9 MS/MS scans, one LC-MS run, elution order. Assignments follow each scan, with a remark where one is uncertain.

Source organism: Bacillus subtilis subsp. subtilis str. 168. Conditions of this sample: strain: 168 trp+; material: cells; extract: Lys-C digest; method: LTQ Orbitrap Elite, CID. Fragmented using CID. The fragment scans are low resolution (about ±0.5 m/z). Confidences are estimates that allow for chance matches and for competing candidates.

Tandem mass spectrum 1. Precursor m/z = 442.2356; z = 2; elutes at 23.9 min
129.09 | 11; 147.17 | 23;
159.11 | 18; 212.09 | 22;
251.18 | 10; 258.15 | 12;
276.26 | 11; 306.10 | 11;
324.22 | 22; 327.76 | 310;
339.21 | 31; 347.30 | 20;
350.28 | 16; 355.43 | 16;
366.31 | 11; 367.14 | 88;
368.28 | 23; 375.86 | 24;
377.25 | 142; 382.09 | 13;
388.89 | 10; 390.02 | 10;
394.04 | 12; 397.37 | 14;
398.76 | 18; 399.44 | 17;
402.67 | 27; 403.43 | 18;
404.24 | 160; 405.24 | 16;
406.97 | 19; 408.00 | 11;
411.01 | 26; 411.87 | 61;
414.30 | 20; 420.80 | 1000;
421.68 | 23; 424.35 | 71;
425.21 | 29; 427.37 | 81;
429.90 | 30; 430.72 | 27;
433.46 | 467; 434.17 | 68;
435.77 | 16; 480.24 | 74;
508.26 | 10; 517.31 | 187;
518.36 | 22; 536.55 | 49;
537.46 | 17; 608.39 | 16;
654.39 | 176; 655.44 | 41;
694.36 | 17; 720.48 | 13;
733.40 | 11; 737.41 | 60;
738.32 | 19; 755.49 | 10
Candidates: {"(carb)-SVHIGAEK": "probable, 85%"}
PTMs: carbamylation on the N-terminus | Chemical formula: C37H62N12O13 | Calculated monoisotopic mass: 882.4559 Da | Order not shown by the fragments: G5-E7
Peak identities: 433.46 prec-H2O²⁺ | 327.76 y6²⁺ | 517.31 y5 | 654.39 y6 | 404.24 y4 | 377.25 y7²⁺ | 367.14 b3 | 480.24 b4 | 737.41 b7 | 655.44 y6 iso1 | 339.21 a3 | 368.28 b3 iso1 | 147.17 y1 | 518.36 y5 iso1 | 212.09 b2-H2O | 738.32 b7 iso1 | 405.24 y4 iso1

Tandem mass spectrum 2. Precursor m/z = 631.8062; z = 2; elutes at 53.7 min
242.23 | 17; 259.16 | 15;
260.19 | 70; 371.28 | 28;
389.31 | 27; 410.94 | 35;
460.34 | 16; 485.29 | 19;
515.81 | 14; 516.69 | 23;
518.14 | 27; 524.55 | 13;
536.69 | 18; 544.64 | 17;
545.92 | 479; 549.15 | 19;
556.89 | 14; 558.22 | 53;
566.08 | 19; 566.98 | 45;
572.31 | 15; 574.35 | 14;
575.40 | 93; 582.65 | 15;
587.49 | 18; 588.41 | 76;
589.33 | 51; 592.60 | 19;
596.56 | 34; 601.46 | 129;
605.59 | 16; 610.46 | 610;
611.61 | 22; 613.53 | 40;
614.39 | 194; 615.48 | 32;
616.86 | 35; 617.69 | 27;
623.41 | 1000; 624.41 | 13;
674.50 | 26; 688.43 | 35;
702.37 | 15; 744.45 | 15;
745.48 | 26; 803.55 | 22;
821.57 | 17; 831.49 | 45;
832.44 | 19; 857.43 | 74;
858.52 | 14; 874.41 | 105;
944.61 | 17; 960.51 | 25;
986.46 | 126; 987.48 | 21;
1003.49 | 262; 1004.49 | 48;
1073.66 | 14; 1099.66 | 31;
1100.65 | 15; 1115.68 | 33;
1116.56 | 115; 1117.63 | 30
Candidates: {"(carb)-EMREVGEEIK": "probable, 90%"}
PTMs: carbamylation on the N-terminus | Chemical formula: C51H87N15O20S | Calculated monoisotopic mass: 1261.5973 Da | Order not shown by the fragments: M2-R3
Peak identities: 545.92 y9²⁺ | 1003.49 b8 | 986.46 b8-NH3 | 1116.56 b9 | 874.41 b7 | 575.40 y5 | 857.43 b7-NH3 | 260.19 y2 | 589.33 b4 | 1004.49 b8 iso1 | 688.43 b5 | 1099.66 b9-NH3 | 1117.63 b9 iso1 | 371.28 y3-H2O | 389.31 y3 | 674.50 y6 | 745.48 b6 | 803.55 y7 | 987.48 b8-NH3 iso1 | 1100.65 b9-NH3 iso1 | 858.52 b7-NH3 iso1

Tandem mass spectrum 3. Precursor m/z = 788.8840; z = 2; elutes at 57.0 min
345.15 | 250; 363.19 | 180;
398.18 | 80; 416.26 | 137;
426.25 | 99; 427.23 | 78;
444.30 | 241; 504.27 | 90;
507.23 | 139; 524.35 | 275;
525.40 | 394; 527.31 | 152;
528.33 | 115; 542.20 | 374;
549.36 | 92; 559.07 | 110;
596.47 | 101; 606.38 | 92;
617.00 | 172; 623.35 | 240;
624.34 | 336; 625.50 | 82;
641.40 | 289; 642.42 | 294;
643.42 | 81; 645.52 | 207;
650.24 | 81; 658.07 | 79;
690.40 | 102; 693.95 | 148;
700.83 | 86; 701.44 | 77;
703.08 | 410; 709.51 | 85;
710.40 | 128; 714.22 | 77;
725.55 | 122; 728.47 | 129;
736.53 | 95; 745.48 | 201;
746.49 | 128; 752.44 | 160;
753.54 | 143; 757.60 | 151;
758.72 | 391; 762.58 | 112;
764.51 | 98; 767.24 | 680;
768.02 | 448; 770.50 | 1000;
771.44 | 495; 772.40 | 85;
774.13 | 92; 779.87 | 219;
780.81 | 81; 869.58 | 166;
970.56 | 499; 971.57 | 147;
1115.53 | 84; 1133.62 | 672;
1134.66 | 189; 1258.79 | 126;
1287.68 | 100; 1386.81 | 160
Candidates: {"(carb)-EDGVYTVQSHVTAK": "probable, 85%"}
PTMs: carbamylation on the N-terminus | Chemical formula: C67H105N19O25 | Calculated monoisotopic mass: 1575.7529 Da | Order not shown by the fragments: S9-K14
Peak identities: 770.50 y7 | 1133.62 y10 | 970.56 y9 | 771.44 y7 iso1 | 703.08 y13²⁺ | 642.42 y6 | 345.15 b3 | 444.30 b4 | 779.87 prec-H2O²⁺ | 645.52 y12²⁺ | 1134.66 y10 iso1 | 617.00 y11²⁺ | 869.58 y8 | 752.44 y7-H2O | 971.57 y9 iso1 | 416.26 a4 | 690.40 b6-H2O | 426.25 b4-H2O | 643.42 y6 iso1

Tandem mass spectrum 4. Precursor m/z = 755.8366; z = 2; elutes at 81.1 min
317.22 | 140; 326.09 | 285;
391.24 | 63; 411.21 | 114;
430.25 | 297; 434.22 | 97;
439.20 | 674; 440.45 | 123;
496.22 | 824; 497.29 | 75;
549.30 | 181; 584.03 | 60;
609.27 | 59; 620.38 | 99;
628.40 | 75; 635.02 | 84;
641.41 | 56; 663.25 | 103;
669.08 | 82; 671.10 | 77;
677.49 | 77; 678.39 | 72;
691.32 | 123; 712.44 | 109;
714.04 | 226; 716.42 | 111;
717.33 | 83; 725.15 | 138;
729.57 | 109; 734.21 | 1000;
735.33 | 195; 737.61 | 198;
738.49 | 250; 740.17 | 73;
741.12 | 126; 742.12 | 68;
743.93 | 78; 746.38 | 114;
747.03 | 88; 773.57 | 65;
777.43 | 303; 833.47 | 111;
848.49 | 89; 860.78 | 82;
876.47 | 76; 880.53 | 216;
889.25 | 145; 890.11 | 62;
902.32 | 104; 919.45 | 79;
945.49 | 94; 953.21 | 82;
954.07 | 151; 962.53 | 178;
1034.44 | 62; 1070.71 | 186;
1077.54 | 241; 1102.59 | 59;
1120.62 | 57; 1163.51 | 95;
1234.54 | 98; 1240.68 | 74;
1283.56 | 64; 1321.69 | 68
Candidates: unknown

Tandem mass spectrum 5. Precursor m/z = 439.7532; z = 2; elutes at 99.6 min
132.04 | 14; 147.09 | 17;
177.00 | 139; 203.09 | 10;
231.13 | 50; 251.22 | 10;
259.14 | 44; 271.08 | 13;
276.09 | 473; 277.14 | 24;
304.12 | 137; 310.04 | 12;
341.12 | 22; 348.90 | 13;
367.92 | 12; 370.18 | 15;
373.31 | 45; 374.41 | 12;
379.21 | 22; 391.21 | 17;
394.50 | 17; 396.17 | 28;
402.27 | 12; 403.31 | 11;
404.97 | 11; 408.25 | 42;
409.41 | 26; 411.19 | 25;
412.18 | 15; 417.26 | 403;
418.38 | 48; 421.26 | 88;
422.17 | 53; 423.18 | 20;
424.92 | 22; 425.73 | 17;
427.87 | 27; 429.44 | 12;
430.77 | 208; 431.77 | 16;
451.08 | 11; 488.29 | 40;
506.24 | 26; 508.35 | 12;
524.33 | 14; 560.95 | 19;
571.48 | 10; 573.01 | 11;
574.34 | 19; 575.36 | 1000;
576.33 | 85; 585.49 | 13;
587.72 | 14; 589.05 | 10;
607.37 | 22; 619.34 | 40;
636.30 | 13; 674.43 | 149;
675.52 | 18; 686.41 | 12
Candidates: {"(cam)-FVSDLIK": "probable, 85%"}
PTMs: carbamidomethylation on the N-terminus | Chemical formula: C41H67N9O12 | Calculated monoisotopic mass: 877.4909 Da | Order not shown by the fragments: S3-D4, I6-K7
Peak identities: 575.36 y5 | 276.09 a2 | 430.77 prec-H2O²⁺ | 674.43 y6 | 177.00 a1 | 304.12 b2 | 576.33 y5 iso1 | 373.31 y3 | 619.34 b5 | 506.24 b4 | 675.52 y6 iso1 | 374.41 y3 iso1

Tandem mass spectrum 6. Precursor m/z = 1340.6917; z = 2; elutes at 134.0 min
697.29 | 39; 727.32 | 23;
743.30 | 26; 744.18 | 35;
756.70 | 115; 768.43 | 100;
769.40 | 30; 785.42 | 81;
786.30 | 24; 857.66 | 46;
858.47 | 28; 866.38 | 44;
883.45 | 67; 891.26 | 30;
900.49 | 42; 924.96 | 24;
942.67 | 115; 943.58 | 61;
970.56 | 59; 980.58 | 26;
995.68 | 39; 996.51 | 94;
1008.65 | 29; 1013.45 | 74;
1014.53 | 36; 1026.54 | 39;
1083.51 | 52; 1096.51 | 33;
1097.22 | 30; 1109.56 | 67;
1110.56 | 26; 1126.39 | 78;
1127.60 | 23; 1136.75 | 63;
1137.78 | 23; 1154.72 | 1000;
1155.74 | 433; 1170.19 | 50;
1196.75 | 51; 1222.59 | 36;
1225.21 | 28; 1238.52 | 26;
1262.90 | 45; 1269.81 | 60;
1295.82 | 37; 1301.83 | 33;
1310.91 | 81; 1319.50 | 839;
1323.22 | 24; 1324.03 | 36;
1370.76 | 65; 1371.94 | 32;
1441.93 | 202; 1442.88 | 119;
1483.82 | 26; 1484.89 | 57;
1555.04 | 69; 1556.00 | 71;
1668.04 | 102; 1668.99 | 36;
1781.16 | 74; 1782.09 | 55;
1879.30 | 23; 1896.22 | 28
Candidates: {"(carb)-LGEEQNADILIATDPDADRLGIAVK": "uncertain, 50%"}
Peak identities: 1154.72 y11 | 1155.74 y11 iso1 | 1441.93 y14 | 1442.88 y14 iso1 | 942.67 y9 | 756.70 y7 | 1668.04 y16 | 768.43 b7-NH3 | 996.51 b9-NH3 | 785.42 b7 | 1310.91 b12 | 1013.45 b9 | 1781.16 y17 | 1556.00 y15 iso1 | 1555.04 y15 | 1109.56 b10-NH3 | 883.45 b8-NH3 | 1370.76 y13 | 1136.75 y11-H2O | 943.58 y9 iso1 | 1269.81 y12 | 1782.09 y17 iso1 | 1262.90 y24²⁺ | 900.49 b8 | 995.68 b9-H2O | 697.29 b6-NH3 | 1668.99 y16 iso1 | 1014.53 b9 iso1 | 1222.59 b11-NH3 | 1371.94 y13 iso1 | 769.40 b7-NH3 iso1 | 891.26 y17²⁺ | 1896.22 y18 | 1110.56 b10-NH3 iso1 | 786.30 b7 iso1

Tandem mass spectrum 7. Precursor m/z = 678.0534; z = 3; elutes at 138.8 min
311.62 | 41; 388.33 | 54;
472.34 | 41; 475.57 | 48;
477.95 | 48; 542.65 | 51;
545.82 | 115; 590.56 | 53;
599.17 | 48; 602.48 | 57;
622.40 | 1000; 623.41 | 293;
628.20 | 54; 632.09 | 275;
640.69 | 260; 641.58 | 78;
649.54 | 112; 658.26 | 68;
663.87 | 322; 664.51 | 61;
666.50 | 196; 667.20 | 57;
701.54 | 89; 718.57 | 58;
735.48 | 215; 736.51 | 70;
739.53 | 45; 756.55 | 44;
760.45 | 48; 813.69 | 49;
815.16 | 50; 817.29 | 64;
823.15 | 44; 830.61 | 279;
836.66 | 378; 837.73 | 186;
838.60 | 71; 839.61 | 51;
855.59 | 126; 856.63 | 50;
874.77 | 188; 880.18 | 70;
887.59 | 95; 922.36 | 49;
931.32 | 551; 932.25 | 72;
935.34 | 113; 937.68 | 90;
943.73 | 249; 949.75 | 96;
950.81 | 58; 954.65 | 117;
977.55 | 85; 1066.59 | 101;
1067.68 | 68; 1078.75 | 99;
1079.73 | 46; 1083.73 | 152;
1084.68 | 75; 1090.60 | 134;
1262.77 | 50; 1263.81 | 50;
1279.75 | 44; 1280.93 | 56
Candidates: {"(carb)-KLDLDQVVELTLPHLQK": "probable, 85%"}
PTMs: carbamylation on the N-terminus | Chemical formula: C91H154N24O28 | Calculated monoisotopic mass: 2031.1364 Da | Order not shown by the fragments: D5-Q6, P13-H14, L15-Q16
Peak identities: 622.40 y5 | 931.32 y16²⁺ | 836.66 y7 | 623.41 y5 iso1 | 640.69 b11-H2O²⁺ | 943.73 b16²⁺ | 735.48 y6 | 874.77 y15²⁺ | 837.73 y7 iso1 | 1083.73 b9 | 855.59 b7 | 954.65 b8 | 649.54 b11²⁺ | 1078.75 y9 | 949.75 y8 | 1084.68 b9 iso1 | 736.51 y6 iso1 | 817.29 y14²⁺ | 950.81 y8 iso1 | 718.57 y6-NH3 | 388.33 y3 | 542.65 b9²⁺ | 856.63 b7 iso1 | 599.17 b10²⁺ | 760.45 y13²⁺ | 477.95 b8²⁺ | 475.57 y8²⁺ | 1079.73 y9 iso1 | 739.53 b6-NH3 | 823.15 b14²⁺ | 756.55 b6

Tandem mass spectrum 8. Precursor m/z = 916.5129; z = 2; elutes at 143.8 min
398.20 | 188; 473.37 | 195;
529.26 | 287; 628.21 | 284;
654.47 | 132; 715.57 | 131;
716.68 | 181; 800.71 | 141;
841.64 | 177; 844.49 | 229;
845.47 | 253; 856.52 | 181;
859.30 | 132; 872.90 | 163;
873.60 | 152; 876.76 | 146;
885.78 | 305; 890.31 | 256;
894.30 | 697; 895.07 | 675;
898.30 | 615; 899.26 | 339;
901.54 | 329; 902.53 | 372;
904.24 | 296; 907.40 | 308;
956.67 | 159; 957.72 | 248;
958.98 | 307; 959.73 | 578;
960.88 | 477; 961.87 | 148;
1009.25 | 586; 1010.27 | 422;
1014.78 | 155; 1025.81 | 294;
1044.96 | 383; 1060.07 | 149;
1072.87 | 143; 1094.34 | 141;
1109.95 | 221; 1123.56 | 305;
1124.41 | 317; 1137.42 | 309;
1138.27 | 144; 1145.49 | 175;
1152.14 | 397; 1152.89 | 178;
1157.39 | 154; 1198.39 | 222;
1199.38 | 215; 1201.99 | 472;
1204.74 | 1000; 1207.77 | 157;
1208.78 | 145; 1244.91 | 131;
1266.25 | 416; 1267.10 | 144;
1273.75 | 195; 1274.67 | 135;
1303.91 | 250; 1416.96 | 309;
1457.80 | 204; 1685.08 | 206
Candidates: not identified

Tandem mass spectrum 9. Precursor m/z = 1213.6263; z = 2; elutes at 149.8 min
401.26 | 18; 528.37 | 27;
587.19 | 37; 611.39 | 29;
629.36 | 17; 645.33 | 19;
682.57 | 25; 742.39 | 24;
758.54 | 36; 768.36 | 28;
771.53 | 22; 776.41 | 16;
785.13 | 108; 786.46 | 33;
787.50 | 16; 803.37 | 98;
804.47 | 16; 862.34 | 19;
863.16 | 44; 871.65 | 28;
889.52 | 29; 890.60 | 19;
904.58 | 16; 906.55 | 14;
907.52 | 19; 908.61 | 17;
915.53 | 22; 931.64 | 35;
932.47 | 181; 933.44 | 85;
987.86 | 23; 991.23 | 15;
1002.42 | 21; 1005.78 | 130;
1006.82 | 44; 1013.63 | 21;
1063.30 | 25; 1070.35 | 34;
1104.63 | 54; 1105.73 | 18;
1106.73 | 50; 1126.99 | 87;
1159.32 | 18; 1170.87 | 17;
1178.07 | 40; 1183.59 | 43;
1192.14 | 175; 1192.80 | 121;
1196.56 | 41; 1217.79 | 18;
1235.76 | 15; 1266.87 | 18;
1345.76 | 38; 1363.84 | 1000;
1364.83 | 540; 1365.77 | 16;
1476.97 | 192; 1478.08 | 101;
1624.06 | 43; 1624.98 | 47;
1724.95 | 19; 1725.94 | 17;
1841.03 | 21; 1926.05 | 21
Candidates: {"(carb)-MLLGEDTFLPC(cam)TPHGIVELLK": "probable, 90%"}
PTMs: carbamylation on the N-terminus and carbamidomethylation on C11 | Chemical formula: C109H176N26O32S2 | Calculated monoisotopic mass: 2425.2385 Da | Order not shown by the fragments: G4-E5, P10-C11, P13-H14, G15-K21
Peak identities: 1363.84 y12 | 1364.83 y12 iso1 | 1476.97 y13 | 932.47 b8-H2O | 1005.78 y9 | 1478.08 y13 iso1 | 803.37 b7 | 1126.99 y20²⁺ | 933.44 b8-H2O iso1 | 1106.73 y10 | 1624.98 y14 iso1 | 863.16 y15²⁺ | 1006.82 y9 iso1 | 1624.06 y14 | 1345.76 y12-H2O | 587.19 b5 | 1070.35 y19²⁺ | 786.46 b7-NH3 | 682.57 y12²⁺ | 987.86 y9-H2O | 771.53 y7 | 1013.63 y18²⁺ | 804.47 b7 iso1 | 787.50 b7-NH3 iso1